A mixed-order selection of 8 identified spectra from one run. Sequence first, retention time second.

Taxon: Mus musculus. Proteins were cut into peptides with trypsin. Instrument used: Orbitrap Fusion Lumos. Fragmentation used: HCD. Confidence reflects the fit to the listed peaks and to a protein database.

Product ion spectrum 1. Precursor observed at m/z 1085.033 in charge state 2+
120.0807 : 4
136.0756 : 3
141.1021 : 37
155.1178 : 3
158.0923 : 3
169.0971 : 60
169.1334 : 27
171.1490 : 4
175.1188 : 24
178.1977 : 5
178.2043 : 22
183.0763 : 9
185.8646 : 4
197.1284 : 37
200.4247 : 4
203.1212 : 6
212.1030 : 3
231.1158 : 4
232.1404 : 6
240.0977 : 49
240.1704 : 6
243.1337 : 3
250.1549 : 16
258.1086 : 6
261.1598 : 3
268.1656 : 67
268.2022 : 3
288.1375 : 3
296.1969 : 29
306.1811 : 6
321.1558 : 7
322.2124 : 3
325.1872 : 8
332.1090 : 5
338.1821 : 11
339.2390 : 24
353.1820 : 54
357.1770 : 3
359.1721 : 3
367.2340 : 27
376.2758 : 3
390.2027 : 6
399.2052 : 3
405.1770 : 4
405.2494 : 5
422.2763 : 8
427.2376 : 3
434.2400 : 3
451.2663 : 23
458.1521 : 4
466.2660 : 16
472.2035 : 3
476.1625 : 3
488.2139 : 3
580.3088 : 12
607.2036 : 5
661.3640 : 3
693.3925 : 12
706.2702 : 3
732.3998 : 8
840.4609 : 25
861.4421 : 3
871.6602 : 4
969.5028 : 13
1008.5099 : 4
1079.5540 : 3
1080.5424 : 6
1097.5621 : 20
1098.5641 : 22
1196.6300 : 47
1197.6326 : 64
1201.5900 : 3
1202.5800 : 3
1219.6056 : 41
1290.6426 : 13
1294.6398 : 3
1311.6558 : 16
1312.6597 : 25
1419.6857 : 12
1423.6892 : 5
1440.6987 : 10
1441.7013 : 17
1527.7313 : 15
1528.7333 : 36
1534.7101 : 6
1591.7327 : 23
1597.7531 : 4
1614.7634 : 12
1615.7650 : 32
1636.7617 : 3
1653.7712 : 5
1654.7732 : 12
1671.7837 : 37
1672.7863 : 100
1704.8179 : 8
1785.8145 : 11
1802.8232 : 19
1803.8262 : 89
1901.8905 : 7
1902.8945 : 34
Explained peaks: 120.08: F immonium, 136.08: Y immonium, 141.10: a2, 158.09: y1-NH3, 169.10: b2, 175.12: y1, 240.17: a3, 250.15: b3-H2O, 268.17: b3, 288.14: int(VMG), 296.20: int(PVV), 321.16: y2-NH3, 332.11: int(SED), 338.18: y2, 339.24: a4, 357.18: int(VQE), 367.23: b4, 390.20: int(EFL), 405.18: int(QEF), 427.24: int(PVVM), 434.24: y3-NH3, 451.27: y3, 472.20: int(EDVQ), 580.31: y4, 693.39: y5, 840.46: y6, 969.50: y7, 1079.55: y8-H2O, 1080.54: y8-NH3, 1097.56: y8, 1098.56: y8 13C, 1196.63: y9, 1197.63: y9 13C, 1294.64: y10-NH3, 1311.66: y10, 1440.70: y11, 1441.70: y11 13C, 1527.73: y12, 1614.76: y13, 1653.77: y14-H2O, 1671.78: y14, 1785.81: y15-NH3, 1802.82: y15, 1901.89: y16
Proposed peptide: APVVMGSSEDVQEFLEIYR
Assignment confidence: very strong
Recorded at 71.7 min

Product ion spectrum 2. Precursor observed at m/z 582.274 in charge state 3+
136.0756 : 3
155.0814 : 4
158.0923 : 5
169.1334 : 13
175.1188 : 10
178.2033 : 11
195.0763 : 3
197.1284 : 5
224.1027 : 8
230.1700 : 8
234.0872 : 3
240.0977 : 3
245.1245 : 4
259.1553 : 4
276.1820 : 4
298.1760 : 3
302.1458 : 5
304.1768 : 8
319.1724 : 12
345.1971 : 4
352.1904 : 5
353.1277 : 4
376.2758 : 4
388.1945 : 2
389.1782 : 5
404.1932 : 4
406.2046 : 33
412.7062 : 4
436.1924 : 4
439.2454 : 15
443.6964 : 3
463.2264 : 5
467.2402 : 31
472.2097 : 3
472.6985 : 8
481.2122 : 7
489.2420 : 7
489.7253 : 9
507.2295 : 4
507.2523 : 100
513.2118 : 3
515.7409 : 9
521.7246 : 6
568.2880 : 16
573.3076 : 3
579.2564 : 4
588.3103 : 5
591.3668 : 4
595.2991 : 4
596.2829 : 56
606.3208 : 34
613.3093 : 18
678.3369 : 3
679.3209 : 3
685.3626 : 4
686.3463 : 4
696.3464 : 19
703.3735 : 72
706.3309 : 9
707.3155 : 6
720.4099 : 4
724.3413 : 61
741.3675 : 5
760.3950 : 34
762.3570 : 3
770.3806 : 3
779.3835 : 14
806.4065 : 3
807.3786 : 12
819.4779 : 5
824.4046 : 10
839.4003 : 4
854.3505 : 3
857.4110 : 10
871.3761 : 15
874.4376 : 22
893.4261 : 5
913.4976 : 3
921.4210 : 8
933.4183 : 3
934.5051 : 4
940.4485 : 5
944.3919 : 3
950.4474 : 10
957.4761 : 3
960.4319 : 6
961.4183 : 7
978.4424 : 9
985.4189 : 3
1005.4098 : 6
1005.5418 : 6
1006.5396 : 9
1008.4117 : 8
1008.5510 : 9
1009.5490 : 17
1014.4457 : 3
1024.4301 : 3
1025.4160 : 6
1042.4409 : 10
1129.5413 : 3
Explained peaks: 136.08: Y immonium, 155.08: int(GP), 158.09: y1-NH3, 169.13: int(PV-CO), 175.12: y1, 197.13: int(PV), 245.12: y2-NH3, 276.18: a2, 298.18: int(PVT), 302.15: y3-NH3, 304.18: b2, 319.17: y3, 352.19: y7++, 388.19: y4-H2O, 389.18: y4-NH3, 406.20: y4, 436.19: b6++, 439.25: a3, 467.24: b3, 489.24: y5-H2O, 507.25: y5, 513.21: b8-NH3++, 521.72: b8++, 568.29: a4, 579.26: b4-NH3, 588.31: y6-H2O, 596.28: b4, 606.32: y6, 685.36: y7-H2O, 686.35: y7-NH3, 696.35: a5, 703.37: y7, 706.33: b5-H2O, 707.32: b5-NH3, 724.34: b5, 760.40: y8, 807.38: b6-CH4SO, 854.35: b6-NH3, 857.41: y9-NH3, 871.38: b6, 874.44: y9, 921.42: b7-CH4SO, 957.48: y10-CH4SO, 978.44: b8-CH4SO, 985.42: b7, 1014.45: a8, 1024.43: b8-H2O, 1025.42: b8-NH3, 1042.44: b8
Proposed peptide: RFYEQM(ox)NGPVTSGSR
Assignment confidence: very strong
Recorded at 24.5 min

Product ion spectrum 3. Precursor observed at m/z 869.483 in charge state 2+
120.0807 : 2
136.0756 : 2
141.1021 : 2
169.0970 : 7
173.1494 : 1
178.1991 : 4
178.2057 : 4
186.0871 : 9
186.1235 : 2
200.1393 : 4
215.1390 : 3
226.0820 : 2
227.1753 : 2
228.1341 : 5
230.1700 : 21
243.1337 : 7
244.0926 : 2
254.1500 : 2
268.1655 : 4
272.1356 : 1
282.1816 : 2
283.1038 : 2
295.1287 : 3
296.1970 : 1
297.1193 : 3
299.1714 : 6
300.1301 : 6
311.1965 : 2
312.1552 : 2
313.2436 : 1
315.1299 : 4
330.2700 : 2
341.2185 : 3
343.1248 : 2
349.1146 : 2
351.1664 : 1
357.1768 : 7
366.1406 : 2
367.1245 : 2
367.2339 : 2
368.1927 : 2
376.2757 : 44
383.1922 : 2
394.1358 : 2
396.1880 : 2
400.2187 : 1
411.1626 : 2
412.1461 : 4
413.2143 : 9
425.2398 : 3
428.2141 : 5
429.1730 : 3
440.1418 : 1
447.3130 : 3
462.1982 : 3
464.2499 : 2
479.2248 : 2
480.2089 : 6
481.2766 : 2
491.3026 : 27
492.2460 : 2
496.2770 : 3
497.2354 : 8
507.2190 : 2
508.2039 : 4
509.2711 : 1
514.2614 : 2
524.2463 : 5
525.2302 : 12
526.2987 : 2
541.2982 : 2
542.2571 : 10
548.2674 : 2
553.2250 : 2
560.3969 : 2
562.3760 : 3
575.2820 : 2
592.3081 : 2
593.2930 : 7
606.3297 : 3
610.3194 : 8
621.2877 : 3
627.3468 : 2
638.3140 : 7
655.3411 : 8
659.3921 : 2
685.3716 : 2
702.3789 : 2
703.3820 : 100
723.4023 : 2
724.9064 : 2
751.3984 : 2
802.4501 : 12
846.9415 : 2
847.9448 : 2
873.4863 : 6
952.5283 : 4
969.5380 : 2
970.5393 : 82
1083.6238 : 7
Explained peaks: 141.10: int(PA-CO), 169.10: int(PA), 186.09: int(NA), 200.14: int(NL-CO), 215.14: a2, 226.08: int(EN-H2O), 227.18: int(LI), 228.13: int(NL), 230.17: intact tag, 243.13: b2, 244.09: int(EN), 268.17: int(PAV), 282.18: int(IPA), 297.12: int(ENA-H2O), 299.17: int(ANL), 300.13: int(NAN), 312.16: int(VPD), 315.13: int(ENA), 341.22: int(NLI), 357.18: b3, 376.28: y1, 383.19: int(AVPD), 400.22: a4, 413.21: int(NANL), 428.21: b4, 429.17: int(ENAN), 491.30: y2, 514.26: a5, 524.25: b5-H2O, 525.23: b5-NH3, 542.26: b5, 606.33: y3, 627.35: a6, 638.31: b6-NH3, 655.34: b6, 685.37: y4-H2O, 703.38: y4, 751.40: b7-NH3, 802.45: y5, 873.49: y6, 952.53: y7-H2O, 970.54: y7, 1083.62: y8
Proposed peptide: IENANLIPAVPDDK(tmt)
Assignment confidence: very strong
Recorded at 57.6 min

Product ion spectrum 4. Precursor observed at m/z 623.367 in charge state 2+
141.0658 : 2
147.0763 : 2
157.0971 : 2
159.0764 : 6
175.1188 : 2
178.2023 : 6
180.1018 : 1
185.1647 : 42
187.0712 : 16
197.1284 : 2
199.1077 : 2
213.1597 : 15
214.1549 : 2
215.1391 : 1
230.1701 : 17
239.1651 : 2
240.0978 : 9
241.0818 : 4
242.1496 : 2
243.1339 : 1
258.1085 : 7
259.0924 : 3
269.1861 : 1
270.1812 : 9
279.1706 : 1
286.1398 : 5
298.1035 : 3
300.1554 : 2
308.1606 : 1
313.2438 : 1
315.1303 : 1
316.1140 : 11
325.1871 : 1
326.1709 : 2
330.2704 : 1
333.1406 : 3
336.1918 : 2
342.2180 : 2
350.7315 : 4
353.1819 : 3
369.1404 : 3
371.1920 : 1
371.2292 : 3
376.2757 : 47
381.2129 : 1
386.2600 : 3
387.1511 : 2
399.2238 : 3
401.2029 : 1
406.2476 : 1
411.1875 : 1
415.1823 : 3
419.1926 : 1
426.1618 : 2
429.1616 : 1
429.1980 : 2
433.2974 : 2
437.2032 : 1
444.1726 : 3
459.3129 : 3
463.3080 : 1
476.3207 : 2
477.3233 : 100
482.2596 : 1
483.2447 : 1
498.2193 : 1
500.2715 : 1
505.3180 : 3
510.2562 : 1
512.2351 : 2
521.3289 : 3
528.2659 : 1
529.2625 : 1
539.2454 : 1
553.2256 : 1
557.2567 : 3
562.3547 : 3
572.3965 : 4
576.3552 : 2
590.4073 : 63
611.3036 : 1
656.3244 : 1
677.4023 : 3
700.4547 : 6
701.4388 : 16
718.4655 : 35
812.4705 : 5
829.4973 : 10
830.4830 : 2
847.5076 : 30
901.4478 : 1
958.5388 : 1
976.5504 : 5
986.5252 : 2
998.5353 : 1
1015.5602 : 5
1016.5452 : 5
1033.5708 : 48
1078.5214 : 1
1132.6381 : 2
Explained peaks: 157.10: int(VG), 159.08: int(GE-CO), 185.16: a2, 187.07: int(GE), 197.13: int(LT-H2O), 213.16: b2, 214.15: int(QL-CO), 215.14: int(LT), 230.17: intact tag, 240.10: int(EQ-H2O), 241.08: int(EE-H2O), 242.15: int(QL), 258.11: int(EQ), 259.09: int(EE), 270.18: b3, 286.14: int(VGE), 298.10: int(GEE-H2O), 316.11: int(GEE), 350.73: y4-H2O++, 353.18: int(EQL-H2O), 369.14: int(EEQ-H2O), 371.19: int(EQL), 371.23: a4, 376.28: y1, 381.21: b4-H2O, 387.15: int(EEQ), 399.22: b4, 415.18: int(VGEE), 444.17: int(GEEQ), 459.31: y2-H2O, 477.32: y2, 500.27: a5, 510.26: b5-H2O, 528.27: b5, 572.40: y3-H2O, 590.41: y3, 656.32: b6, 700.45: y4-H2O, 701.44: y4-NH3, 718.47: y4, 829.50: y5-H2O, 830.48: y5-NH3, 847.51: y5, 958.54: y6-H2O, 976.55: y6, 1015.56: y7-H2O, 1016.55: y7-NH3, 1033.57: y7, 1132.64: y8
Proposed peptide: LVGEEQLTK(tmt)
Assignment confidence: very strong
Recorded at 41.0 min

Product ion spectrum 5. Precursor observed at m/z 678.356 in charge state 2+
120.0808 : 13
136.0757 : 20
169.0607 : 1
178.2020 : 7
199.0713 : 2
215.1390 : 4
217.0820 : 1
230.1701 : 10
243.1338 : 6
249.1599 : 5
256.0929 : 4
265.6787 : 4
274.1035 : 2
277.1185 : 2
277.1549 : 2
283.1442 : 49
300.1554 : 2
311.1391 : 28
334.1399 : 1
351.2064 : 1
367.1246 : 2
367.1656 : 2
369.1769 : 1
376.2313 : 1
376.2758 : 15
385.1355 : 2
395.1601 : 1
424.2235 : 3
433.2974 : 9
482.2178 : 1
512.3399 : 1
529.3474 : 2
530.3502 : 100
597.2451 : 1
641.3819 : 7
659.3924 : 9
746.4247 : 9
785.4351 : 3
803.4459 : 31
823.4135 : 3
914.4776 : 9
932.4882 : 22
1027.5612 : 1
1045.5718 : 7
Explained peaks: 120.08: F immonium, 136.08: Y immonium, 199.07: int(SE-H2O), 215.14: int(IE-CO), 217.08: int(SE), 230.17: intact tag, 243.13: int(IE), 249.16: int(YI-CO), 256.09: int(EGS-H2O), 274.10: int(EGS), 277.15: int(YI), 283.14: a2, 300.16: int(IEG), 311.14: b2, 376.28: y1, 424.22: b3, 433.30: y2, 512.34: y3-H2O, 530.35: y3, 641.38: y4-H2O, 659.39: y4, 746.42: y5, 785.44: y6-H2O, 803.45: y6, 914.48: y7-H2O, 932.49: y7, 1027.56: y8-H2O, 1045.57: y8
Proposed peptide: FYIEGSEPGK(tmt)
Assignment confidence: very strong
Recorded at 46.6 min

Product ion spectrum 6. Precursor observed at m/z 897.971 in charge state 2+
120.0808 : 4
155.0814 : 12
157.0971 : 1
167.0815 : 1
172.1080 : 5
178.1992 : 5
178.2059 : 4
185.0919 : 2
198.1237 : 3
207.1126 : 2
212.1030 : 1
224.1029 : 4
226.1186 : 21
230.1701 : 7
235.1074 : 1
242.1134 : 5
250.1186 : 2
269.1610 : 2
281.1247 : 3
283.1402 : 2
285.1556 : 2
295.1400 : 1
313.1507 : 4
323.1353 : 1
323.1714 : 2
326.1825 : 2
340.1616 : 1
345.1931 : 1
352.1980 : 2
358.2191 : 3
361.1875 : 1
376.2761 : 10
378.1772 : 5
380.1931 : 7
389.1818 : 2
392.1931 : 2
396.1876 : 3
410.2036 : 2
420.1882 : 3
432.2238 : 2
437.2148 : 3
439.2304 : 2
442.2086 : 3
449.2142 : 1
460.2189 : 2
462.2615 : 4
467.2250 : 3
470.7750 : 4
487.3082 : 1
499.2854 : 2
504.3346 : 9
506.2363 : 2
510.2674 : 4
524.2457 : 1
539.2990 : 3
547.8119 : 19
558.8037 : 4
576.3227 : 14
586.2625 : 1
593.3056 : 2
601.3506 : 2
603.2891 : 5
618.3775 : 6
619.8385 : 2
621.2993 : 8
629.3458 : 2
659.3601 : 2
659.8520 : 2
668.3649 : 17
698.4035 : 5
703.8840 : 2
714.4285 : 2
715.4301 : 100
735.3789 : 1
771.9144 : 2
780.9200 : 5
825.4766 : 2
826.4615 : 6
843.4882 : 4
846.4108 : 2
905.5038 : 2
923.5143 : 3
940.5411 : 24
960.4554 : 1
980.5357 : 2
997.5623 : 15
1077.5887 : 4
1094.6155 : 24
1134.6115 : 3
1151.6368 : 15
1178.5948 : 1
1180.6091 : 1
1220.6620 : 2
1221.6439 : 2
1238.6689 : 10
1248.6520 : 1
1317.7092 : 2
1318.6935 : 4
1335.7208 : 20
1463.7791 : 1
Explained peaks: 120.08: F immonium, 155.08: int(PG), 157.10: int(SP-CO), 167.08: int(SP-H2O), 185.09: int(SP), 198.12: int(PQ-CO), 207.11: a2, 212.10: int(PN), 224.10: int(SPG-H2O), 226.12: int(PQ), 230.17: intact tag, 235.11: b2, 242.11: int(SPG), 283.14: int(GPQ), 313.15: int(SPGA), 323.17: int(PQP), 340.16: int(QPN), 361.19: a4, 376.28: y1, 380.19: int(PGPQ), 389.18: b4, 396.19: int(PSGPG), 410.20: int(PGAPS), 432.22: a5, 437.21: int(PQPN), 442.21: b5-H2O, 460.22: b5, 467.23: int(PGAPSG), 487.31: y2-NH3, 504.33: y2, 539.30: y8-NH3++, 547.81: y8++, 576.32: y9++, 601.35: y3-NH3, 618.38: y3, 619.84: y10++, 659.36: y11-H2O++, 659.85: y11-NH3++, 668.36: y11++, 698.40: y4-NH3, 703.88: y12++, 715.43: y4, 771.91: y14-H2O++, 780.92: y14++, 826.46: y5-NH3, 843.49: y5, 923.51: y6-NH3, 940.54: y6, 980.54: y7-NH3, 997.56: y7, 1077.59: y8-NH3, 1094.62: y8, 1134.61: y9-NH3, 1151.64: y9, 1220.66: y10-H2O, 1221.64: y10-NH3, 1238.67: y10, 1317.71: y11-H2O, 1318.69: y11-NH3, 1335.72: y11, 1463.78: y13
Proposed peptide: FSPGAPSGPGPQPNQK(tmt)
Assignment confidence: very strong
Recorded at 34.5 min

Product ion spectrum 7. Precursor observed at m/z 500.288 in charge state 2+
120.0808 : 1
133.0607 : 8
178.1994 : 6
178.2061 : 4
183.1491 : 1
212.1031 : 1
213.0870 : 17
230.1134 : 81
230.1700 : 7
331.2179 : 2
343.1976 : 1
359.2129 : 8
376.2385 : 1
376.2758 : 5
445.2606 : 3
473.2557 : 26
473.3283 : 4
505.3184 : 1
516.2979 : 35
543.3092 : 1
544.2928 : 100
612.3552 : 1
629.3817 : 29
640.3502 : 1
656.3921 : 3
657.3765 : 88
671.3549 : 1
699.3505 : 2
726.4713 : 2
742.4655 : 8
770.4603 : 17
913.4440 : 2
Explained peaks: 133.06: y1, 212.10: y2-H2O, 213.09: y2-NH3, 230.11: y2, 230.17: intact tag, 331.22: a1, 343.20: y3, 359.21: b1, 445.26: a2, 473.26: b2, 516.30: a3, 544.29: b3, 629.38: a4, 640.35: b4-NH3, 657.38: b4, 742.47: a5, 770.46: b5
Proposed peptide: (tmt)-ENALLPN
Assignment confidence: very strong
Recorded at 52.5 min

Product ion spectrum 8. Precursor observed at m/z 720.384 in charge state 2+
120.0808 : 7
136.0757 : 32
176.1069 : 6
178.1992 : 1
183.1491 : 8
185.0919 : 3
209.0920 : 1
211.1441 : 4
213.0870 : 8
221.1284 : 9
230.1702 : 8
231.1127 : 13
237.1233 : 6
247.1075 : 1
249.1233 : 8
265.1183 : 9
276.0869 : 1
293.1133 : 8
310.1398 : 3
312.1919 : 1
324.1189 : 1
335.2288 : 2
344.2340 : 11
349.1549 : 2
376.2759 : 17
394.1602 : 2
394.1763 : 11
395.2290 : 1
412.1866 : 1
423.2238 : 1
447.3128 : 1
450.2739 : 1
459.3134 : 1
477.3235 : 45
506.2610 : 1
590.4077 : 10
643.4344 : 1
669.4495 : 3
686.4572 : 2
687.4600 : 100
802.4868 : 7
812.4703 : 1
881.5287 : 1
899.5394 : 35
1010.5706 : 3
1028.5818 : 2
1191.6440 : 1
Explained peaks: 120.08: F immonium, 136.08: Y immonium, 183.15: int(PI-CO), 185.09: int(PD-CO), 211.14: int(PI), 213.09: int(PD), 221.13: a2, 230.17: intact tag, 231.11: b2-H2O, 237.12: int(TY-CO), 247.11: int(TY-H2O), 249.12: b2, 265.12: int(TY), 293.11: int(YE), 310.14: int(PDP), 312.19: int(PIT), 376.28: y1, 394.16: int(TYE), 394.18: b3-H2O, 412.19: b3, 423.22: int(PDPI), 450.27: y6++, 459.31: y2-H2O, 477.32: y2, 590.41: y3, 669.45: y4-H2O, 687.46: y4, 802.49: y5, 881.53: y6-H2O, 899.54: y6, 1010.57: y7-H2O, 1028.58: y7, 1191.64: y8
Proposed peptide: FTYEPDPITK(tmt)
Assignment confidence: very strong
Recorded at 53.5 min